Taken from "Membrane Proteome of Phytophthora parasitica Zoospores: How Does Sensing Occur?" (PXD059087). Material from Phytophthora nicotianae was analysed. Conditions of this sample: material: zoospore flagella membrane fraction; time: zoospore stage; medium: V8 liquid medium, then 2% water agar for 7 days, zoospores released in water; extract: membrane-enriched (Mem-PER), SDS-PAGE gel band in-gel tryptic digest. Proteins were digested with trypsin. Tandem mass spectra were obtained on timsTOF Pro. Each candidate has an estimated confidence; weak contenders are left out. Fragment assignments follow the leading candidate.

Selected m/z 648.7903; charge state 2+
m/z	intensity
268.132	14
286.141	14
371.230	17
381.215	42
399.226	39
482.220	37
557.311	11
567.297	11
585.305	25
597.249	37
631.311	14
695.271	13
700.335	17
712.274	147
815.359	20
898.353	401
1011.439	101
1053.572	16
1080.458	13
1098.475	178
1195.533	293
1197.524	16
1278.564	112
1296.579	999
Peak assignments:
precursor 1296.579
y6 898.353
y9 1195.533
y8 1098.475
y5 712.274
y7 1011.439
b4-H2O 381.215
b4 399.226
y4 597.249
y3 482.220
b5 585.305
b7 815.359
a4 371.230
b6 700.335
b3 286.141
b3-H2O 268.132
y8-H2O 1080.458
b5-H2O 567.297
a5 557.311
Top hit: TPSIWDDFC[Carbamidomethyl]R (confident)
Modifications: carbamidomethylation on C9 | Chemical formula: C57H81N15O18S | Calculated mass: 1295.5605 Da | Matched intensity: 93% | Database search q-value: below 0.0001 | Neutral mass: 1295.566 Da | Order taken from the database: F8-R10